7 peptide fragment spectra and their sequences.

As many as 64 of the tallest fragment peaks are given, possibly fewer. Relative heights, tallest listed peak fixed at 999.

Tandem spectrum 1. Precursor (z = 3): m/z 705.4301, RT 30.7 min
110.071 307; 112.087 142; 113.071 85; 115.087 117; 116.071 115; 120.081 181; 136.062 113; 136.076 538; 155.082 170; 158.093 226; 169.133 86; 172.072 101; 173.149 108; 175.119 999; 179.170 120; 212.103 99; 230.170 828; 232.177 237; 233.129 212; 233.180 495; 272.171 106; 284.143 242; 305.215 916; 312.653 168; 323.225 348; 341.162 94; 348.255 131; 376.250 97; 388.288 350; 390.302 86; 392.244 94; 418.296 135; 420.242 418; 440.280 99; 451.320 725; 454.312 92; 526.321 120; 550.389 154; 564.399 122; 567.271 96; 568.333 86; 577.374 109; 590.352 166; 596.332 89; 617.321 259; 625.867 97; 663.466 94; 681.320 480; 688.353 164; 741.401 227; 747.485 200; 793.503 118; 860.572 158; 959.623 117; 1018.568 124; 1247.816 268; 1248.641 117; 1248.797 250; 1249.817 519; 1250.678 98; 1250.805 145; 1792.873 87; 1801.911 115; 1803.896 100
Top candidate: (+304.21)-K(+304.21)NAEQAATQLK(+304.21)
Probability correct: 90%
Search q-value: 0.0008
Source protein: Kinectin (KTN1, Q86UP2)
Observed mass: 2113.268 Da
Residues the ladder does not order: K1-E4, T8-Q9
Fragment ions:
110.071 307 = n/a; 112.087 142 = n/a; 113.071 85 = n/a; 115.087 117 = n/a; 116.071 115 = n/a; 120.081 181 = n/a; 136.062 113 = n/a; 136.076 538 = n/a; 155.082 170 = n/a; 158.093 226 = n/a; 169.133 86 = n/a; 172.072 101 = n/a; 173.149 108 = n/a; 175.119 999 = n/a; 179.170 120 = n/a; 212.103 99 = n/a; 230.170 828 = n/a; 232.177 237 = n/a; 233.129 212 = n/a; 233.180 495 = n/a; 272.171 106 = n/a; 284.143 242 = n/a; 305.215 916 = tag ion; 312.653 168 = n/a; 323.225 348 = n/a; 341.162 94 = n/a; 348.255 131 = n/a; 376.250 97 = n/a; 388.288 350 = n/a; 390.302 86 = n/a; 392.244 94 = n/a; 418.296 135 = n/a; 420.242 418 = n/a; 440.280 99 = n/a; 451.320 725 = y1; 454.312 92 = n/a; 526.321 120 = b4^2; 550.389 154 = n/a; 564.399 122 = y2; 567.271 96 = n/a; 568.333 86 = n/a; 577.374 109 = n/a; 590.352 166 = b5^2; 596.332 89 = n/a; 617.321 259 = n/a; 625.867 97 = b6^2; 663.466 94 = n/a; 681.320 480 = n/a; 688.353 164 = n/a; 741.401 227 = n/a; 747.485 200 = n/a; 793.503 118 = y4; 860.572 158 = n/a; 959.623 117 = n/a; 1018.568 124 = n/a; 1247.816 268 = n/a; 1248.641 117 = n/a; 1248.797 250 = n/a; 1249.817 519 = n/a; 1250.678 98 = n/a; 1250.805 145 = n/a; 1792.873 87 = n/a; 1801.911 115 = n/a; 1803.896 100 = n/a

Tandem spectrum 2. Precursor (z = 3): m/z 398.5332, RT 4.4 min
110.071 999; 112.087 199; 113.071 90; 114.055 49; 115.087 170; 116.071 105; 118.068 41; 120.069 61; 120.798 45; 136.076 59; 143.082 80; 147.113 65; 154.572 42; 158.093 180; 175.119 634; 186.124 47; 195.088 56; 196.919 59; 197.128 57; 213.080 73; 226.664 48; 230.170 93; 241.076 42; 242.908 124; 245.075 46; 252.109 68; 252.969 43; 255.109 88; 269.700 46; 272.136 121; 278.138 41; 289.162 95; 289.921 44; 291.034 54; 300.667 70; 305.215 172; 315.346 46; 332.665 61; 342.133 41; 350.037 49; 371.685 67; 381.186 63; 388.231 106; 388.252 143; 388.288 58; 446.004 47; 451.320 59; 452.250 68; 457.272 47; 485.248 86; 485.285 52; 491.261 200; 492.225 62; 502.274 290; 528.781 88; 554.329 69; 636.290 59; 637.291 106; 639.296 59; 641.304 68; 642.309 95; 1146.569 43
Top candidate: (+304.21)-M(+15.99)CHNVNR
Probability correct: 99%
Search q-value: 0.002
Source protein: GMP synthase [glutamine-hydrolyzing] (GMPS, P49915)
Observed mass: 1192.578 Da
Residues the ladder does not order: C2-H3
Fragment ions:
110.071 999 = imm(H); 112.087 199 = imm(R-NH3); 113.071 90 = n/a; 114.055 49 = n/a; 115.087 170 = n/a; 116.071 105 = n/a; 118.068 41 = n/a; 120.069 61 = n/a; 120.798 45 = n/a; 136.076 59 = n/a; 143.082 80 = n/a; 147.113 65 = n/a; 154.572 42 = n/a; 158.093 180 = y1-NH3; 175.119 634 = y1; 186.124 47 = n/a; 195.088 56 = n/a; 196.919 59 = n/a; 197.128 57 = n/a; 213.080 73 = int CH-CO; 226.664 48 = n/a; 230.170 93 = n/a; 241.076 42 = int CH; 242.908 124 = n/a; 245.075 46 = n/a; 252.109 68 = int HN; 252.969 43 = n/a; 255.109 88 = n/a; 269.700 46 = n/a; 272.136 121 = y2-NH3; 278.138 41 = n/a; 289.162 95 = y2; 289.921 44 = n/a; 291.034 54 = n/a; 300.667 70 = n/a; 305.215 172 = tag ion; 315.346 46 = n/a; 332.665 61 = n/a; 342.133 41 = n/a; 350.037 49 = n/a; 371.685 67 = n/a; 381.186 63 = n/a; 388.231 106 = y3; 388.252 143 = n/a; 388.288 58 = n/a; 446.004 47 = n/a; 451.320 59 = n/a; 452.250 68 = b1; 457.272 47 = n/a; 485.248 86 = y4-NH3; 485.285 52 = n/a; 491.261 200 = b2-CH4SO; 492.225 62 = n/a; 502.274 290 = y4; 528.781 88 = n/a; 554.329 69 = n/a; 636.290 59 = n/a; 637.291 106 = n/a; 639.296 59 = n/a; 641.304 68 = n/a; 642.309 95 = n/a; 1146.569 43 = n/a

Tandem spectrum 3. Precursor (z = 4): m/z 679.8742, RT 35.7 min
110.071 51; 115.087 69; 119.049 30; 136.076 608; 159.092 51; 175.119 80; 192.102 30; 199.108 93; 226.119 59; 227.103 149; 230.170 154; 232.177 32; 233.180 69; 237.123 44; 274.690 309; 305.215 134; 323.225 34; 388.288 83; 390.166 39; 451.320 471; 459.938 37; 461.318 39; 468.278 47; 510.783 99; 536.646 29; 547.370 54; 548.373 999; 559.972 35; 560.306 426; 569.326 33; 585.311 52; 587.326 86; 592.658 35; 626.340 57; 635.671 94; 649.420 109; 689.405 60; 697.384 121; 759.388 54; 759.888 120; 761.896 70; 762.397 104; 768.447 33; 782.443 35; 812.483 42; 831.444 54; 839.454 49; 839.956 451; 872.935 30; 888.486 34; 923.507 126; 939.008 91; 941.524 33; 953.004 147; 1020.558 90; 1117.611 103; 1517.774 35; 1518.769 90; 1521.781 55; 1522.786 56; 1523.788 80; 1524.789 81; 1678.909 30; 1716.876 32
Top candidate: (+304.21)-RPK(+304.21)EEEWDPEYTPK(+304.21)
Probability correct: 99%
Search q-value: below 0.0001
Source protein: Bcl-2-associated transcription factor 1 (BCLAF1, Q9NYF8)
Observed mass: 2715.468 Da
Residues the ladder does not order: P2-E6
Fragment ions:
110.071 51 = n/a; 115.087 69 = n/a; 119.049 30 = n/a; 136.076 608 = imm(Y); 159.092 51 = imm(W); 175.119 80 = n/a; 192.102 30 = n/a; 199.108 93 = int TP; 226.119 59 = n/a; 227.103 149 = int PE; 230.170 154 = n/a; 232.177 32 = n/a; 233.180 69 = n/a; 237.123 44 = n/a; 274.690 309 = y2^2; 305.215 134 = tag ion; 323.225 34 = n/a; 388.288 83 = n/a; 390.166 39 = int PEY; 451.320 471 = y1; 459.938 37 = b6^3; 461.318 39 = b1; 468.278 47 = n/a; 510.783 99 = y6-H2O^2; 536.646 29 = n/a; 547.370 54 = n/a; 548.373 999 = y2; 559.972 35 = n/a; 560.306 426 = b8^3; 569.326 33 = n/a; 585.311 52 = n/a; 587.326 86 = n/a; 592.658 35 = b9^3; 626.340 57 = n/a; 635.671 94 = b10^3; 649.420 109 = y3; 689.405 60 = b6^2; 697.384 121 = n/a; 759.388 54 = n/a; 759.888 120 = n/a; 761.896 70 = n/a; 762.397 104 = n/a; 768.447 33 = n/a; 782.443 35 = b7^2; 812.483 42 = y4; 831.444 54 = b8-NH3^2; 839.454 49 = n/a; 839.956 451 = b8^2; 872.935 30 = n/a; 888.486 34 = b9^2; 923.507 126 = n/a; 939.008 91 = n/a; 941.524 33 = y5; 953.004 147 = b10^2; 1020.558 90 = n/a; 1117.611 103 = n/a; 1517.774 35 = n/a; 1518.769 90 = n/a; 1521.781 55 = n/a; 1522.786 56 = n/a; 1523.788 80 = n/a; 1524.789 81 = n/a; 1678.909 30 = b8; 1716.876 32 = n/a

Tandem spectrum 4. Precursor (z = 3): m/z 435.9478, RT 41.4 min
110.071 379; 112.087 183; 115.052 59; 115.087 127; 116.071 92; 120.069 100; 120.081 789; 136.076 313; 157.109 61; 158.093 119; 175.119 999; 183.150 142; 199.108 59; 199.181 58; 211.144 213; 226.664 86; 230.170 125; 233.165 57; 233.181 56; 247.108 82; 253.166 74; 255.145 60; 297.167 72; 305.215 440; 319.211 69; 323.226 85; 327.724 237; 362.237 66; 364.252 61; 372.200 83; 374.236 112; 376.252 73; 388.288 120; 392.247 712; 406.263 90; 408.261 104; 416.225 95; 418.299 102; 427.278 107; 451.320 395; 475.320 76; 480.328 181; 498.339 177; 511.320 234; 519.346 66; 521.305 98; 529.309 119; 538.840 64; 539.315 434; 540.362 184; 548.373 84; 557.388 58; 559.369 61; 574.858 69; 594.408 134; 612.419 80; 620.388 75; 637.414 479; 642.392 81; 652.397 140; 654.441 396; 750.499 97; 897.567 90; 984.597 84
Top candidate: (+304.21)-SFLPLIRR
Probability correct: 99%
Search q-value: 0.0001
Source protein: D-beta-hydroxybutyrate dehydrogenase, mitochondrial (BDH1, Q02338)
Observed mass: 1304.822 Da
Residues the ladder does not order: L5-R7
Fragment ions:
110.071 379 = n/a; 112.087 183 = imm(R-NH3); 115.052 59 = n/a; 115.087 127 = n/a; 116.071 92 = n/a; 120.069 100 = n/a; 120.081 789 = imm(F); 136.076 313 = n/a; 157.109 61 = y1-H2O; 158.093 119 = y1-NH3; 175.119 999 = y1; 183.150 142 = int LP-CO; 199.108 59 = n/a; 199.181 58 = n/a; 211.144 213 = int LP; 226.664 86 = n/a; 230.170 125 = n/a; 233.165 57 = n/a; 233.181 56 = n/a; 247.108 82 = n/a; 253.166 74 = n/a; 255.145 60 = n/a; 297.167 72 = n/a; 305.215 440 = tag ion; 319.211 69 = y5-NH3^2; 323.226 85 = n/a; 327.724 237 = y5^2; 362.237 66 = n/a; 364.252 61 = a1; 372.200 83 = n/a; 374.236 112 = n/a; 376.252 73 = n/a; 388.288 120 = n/a; 392.247 712 = b1; 406.263 90 = n/a; 408.261 104 = n/a; 416.225 95 = n/a; 418.299 102 = n/a; 427.278 107 = y3-NH3; 451.320 395 = n/a; 475.320 76 = n/a; 480.328 181 = int PLIR; 498.339 177 = n/a; 511.320 234 = a2; 519.346 66 = n/a; 521.305 98 = b2-H2O; 529.309 119 = n/a; 538.840 64 = n/a; 539.315 434 = b2; 540.362 184 = y4-NH3; 548.373 84 = n/a; 557.388 58 = y4; 559.369 61 = n/a; 574.858 69 = n/a; 594.408 134 = n/a; 612.419 80 = n/a; 620.388 75 = n/a; 637.414 479 = y5-NH3; 642.392 81 = n/a; 652.397 140 = b3; 654.441 396 = y5; 750.499 97 = y6-NH3; 897.567 90 = y7-NH3; 984.597 84 = n/a

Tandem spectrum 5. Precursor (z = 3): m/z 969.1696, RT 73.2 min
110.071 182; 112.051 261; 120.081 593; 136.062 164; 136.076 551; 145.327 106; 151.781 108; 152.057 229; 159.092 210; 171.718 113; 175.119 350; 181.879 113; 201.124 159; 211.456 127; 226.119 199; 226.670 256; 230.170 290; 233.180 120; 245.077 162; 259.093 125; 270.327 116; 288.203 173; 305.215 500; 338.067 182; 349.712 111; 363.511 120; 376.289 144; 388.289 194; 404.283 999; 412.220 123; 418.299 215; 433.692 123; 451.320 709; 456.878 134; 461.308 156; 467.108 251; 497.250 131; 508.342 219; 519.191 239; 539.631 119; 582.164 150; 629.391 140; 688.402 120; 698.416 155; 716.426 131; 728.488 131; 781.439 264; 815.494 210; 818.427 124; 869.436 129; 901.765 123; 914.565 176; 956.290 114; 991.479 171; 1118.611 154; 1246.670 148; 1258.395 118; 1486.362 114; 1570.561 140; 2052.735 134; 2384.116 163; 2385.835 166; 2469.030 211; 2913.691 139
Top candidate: (+304.21)-VPQSVVDEEDSGLQSTLEASLELR
Probability correct: 90%
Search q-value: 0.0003
Source protein: ATP-dependent RNA helicase DDX54 (DDX54, Q8TDD1)
Observed mass: 2904.487 Da
Residues the ladder does not order: P2-Q3, D7-L13, S15-E18, A19-E22
Fragment ions:
110.071 182 = n/a; 112.051 261 = n/a; 120.081 593 = n/a; 136.062 164 = n/a; 136.076 551 = n/a; 145.327 106 = n/a; 151.781 108 = n/a; 152.057 229 = n/a; 159.092 210 = n/a; 171.718 113 = n/a; 175.119 350 = y1; 181.879 113 = n/a; 201.124 159 = n/a; 211.456 127 = n/a; 226.119 199 = n/a; 226.670 256 = n/a; 230.170 290 = n/a; 233.180 120 = n/a; 245.077 162 = n/a; 259.093 125 = n/a; 270.327 116 = n/a; 288.203 173 = y2; 305.215 500 = tag ion; 338.067 182 = n/a; 349.712 111 = n/a; 363.511 120 = n/a; 376.289 144 = a1; 388.289 194 = n/a; 404.283 999 = b1; 412.220 123 = int PQSV; 418.299 215 = n/a; 433.692 123 = n/a; 451.320 709 = n/a; 456.878 134 = n/a; 461.308 156 = n/a; 467.108 251 = n/a; 497.250 131 = n/a; 508.342 219 = n/a; 519.191 239 = n/a; 539.631 119 = n/a; 582.164 150 = n/a; 629.391 140 = b3; 688.402 120 = y6; 698.416 155 = b4-H2O; 716.426 131 = b4; 728.488 131 = n/a; 781.439 264 = n/a; 815.494 210 = b5; 818.427 124 = n/a; 869.436 129 = n/a; 901.765 123 = n/a; 914.565 176 = b6; 956.290 114 = n/a; 991.479 171 = n/a; 1118.611 154 = y10; 1246.670 148 = y11; 1258.395 118 = n/a; 1486.362 114 = n/a; 1570.561 140 = n/a; 2052.735 134 = n/a; 2384.116 163 = n/a; 2385.835 166 = n/a; 2469.030 211 = n/a; 2913.691 139 = n/a

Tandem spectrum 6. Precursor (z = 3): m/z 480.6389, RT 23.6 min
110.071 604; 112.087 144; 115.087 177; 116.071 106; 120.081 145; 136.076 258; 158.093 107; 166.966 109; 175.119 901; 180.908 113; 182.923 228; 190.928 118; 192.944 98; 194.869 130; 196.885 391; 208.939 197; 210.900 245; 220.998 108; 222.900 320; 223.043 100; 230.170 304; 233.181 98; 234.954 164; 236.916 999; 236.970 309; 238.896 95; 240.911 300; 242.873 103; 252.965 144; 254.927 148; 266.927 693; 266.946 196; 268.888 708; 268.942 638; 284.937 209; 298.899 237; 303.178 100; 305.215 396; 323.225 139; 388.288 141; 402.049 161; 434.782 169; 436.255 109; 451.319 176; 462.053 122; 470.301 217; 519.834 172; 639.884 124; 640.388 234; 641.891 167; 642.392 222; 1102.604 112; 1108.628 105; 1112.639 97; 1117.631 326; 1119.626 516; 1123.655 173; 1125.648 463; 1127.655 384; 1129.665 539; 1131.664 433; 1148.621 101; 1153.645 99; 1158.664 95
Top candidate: (+304.21)-MK(+304.21)AVVQR
Probability correct: 90%
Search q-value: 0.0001
Source protein: D-aminoacyl-tRNA deacylase 1 (DTD1, Q8TEA8)
Observed mass: 1438.895 Da
Residues the ladder does not order: none
Fragment ions:
110.071 604 = n/a; 112.087 144 = imm(R-NH3); 115.087 177 = n/a; 116.071 106 = n/a; 120.081 145 = n/a; 136.076 258 = n/a; 158.093 107 = y1-NH3; 166.966 109 = n/a; 175.119 901 = y1; 180.908 113 = n/a; 182.923 228 = n/a; 190.928 118 = n/a; 192.944 98 = n/a; 194.869 130 = n/a; 196.885 391 = n/a; 208.939 197 = n/a; 210.900 245 = n/a; 220.998 108 = n/a; 222.900 320 = n/a; 223.043 100 = n/a; 230.170 304 = n/a; 233.181 98 = n/a; 234.954 164 = n/a; 236.916 999 = n/a; 236.970 309 = n/a; 238.896 95 = n/a; 240.911 300 = n/a; 242.873 103 = n/a; 252.965 144 = n/a; 254.927 148 = n/a; 266.927 693 = n/a; 266.946 196 = n/a; 268.888 708 = n/a; 268.942 638 = n/a; 284.937 209 = n/a; 298.899 237 = n/a; 303.178 100 = y2; 305.215 396 = tag ion; 323.225 139 = n/a; 388.288 141 = n/a; 402.049 161 = n/a; 434.782 169 = b2^2; 436.255 109 = b1; 451.319 176 = n/a; 462.053 122 = n/a; 470.301 217 = b3^2; 519.834 172 = b4^2; 639.884 124 = n/a; 640.388 234 = n/a; 641.891 167 = n/a; 642.392 222 = n/a; 1102.604 112 = n/a; 1108.628 105 = n/a; 1112.639 97 = n/a; 1117.631 326 = n/a; 1119.626 516 = n/a; 1123.655 173 = n/a; 1125.648 463 = n/a; 1127.655 384 = n/a; 1129.665 539 = n/a; 1131.664 433 = n/a; 1148.621 101 = n/a; 1153.645 99 = n/a; 1158.664 95 = n/a

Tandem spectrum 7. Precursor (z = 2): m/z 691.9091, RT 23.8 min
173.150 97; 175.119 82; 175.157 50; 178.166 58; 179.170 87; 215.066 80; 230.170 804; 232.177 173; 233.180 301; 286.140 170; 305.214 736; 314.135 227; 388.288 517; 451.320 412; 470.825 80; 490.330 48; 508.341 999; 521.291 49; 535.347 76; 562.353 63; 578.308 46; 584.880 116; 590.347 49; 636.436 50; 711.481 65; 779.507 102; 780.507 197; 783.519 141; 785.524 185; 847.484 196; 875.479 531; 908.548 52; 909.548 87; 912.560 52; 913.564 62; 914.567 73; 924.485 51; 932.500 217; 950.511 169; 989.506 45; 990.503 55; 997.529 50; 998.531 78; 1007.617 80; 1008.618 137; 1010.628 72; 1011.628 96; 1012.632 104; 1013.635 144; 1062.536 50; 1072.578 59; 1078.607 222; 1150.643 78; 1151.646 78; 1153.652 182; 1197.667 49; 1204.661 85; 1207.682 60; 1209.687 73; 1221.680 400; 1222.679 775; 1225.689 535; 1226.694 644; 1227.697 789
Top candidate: (+42.01)-GDVEK(+304.21)GK(+304.21)
Probability correct: 98%
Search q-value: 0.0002
Observed mass: 1381.804 Da
Residues the ladder does not order: G1-D2, E4-K5
Fragment ions:
173.150 97 = n/a; 175.119 82 = n/a; 175.157 50 = n/a; 178.166 58 = n/a; 179.170 87 = n/a; 215.066 80 = b2; 230.170 804 = n/a; 232.177 173 = n/a; 233.180 301 = n/a; 286.140 170 = a3; 305.214 736 = tag ion; 314.135 227 = b3; 388.288 517 = n/a; 451.320 412 = y1; 470.825 80 = n/a; 490.330 48 = y2-H2O; 508.341 999 = y2; 521.291 49 = n/a; 535.347 76 = y4^2; 562.353 63 = n/a; 578.308 46 = n/a; 584.880 116 = y5^2; 590.347 49 = n/a; 636.436 50 = n/a; 711.481 65 = n/a; 779.507 102 = n/a; 780.507 197 = n/a; 783.519 141 = n/a; 785.524 185 = n/a; 847.484 196 = a5; 875.479 531 = b5; 908.548 52 = n/a; 909.548 87 = n/a; 912.560 52 = n/a; 913.564 62 = n/a; 914.567 73 = n/a; 924.485 51 = n/a; 932.500 217 = b6; 950.511 169 = n/a; 989.506 45 = n/a; 990.503 55 = n/a; 997.529 50 = n/a; 998.531 78 = n/a; 1007.617 80 = n/a; 1008.618 137 = n/a; 1010.628 72 = n/a; 1011.628 96 = n/a; 1012.632 104 = n/a; 1013.635 144 = n/a; 1062.536 50 = n/a; 1072.578 59 = n/a; 1078.607 222 = n/a; 1150.643 78 = n/a; 1151.646 78 = n/a; 1153.652 182 = n/a; 1197.667 49 = n/a; 1204.661 85 = n/a; 1207.682 60 = n/a; 1209.687 73 = n/a; 1221.680 400 = n/a; 1222.679 775 = n/a; 1225.689 535 = n/a; 1226.694 644 = n/a; 1227.697 789 = n/a

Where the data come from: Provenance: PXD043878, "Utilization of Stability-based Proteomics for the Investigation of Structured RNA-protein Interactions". Sample source (organism): Homo sapiens. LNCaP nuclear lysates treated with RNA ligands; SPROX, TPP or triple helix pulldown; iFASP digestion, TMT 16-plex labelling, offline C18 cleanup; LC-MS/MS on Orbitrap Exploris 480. Sample conditions: strain: LNCaP; material: nuclear lysate. Protein cleavage by trypsin. Fragmentation by HCD; spectra measured on Orbitrap Exploris 480.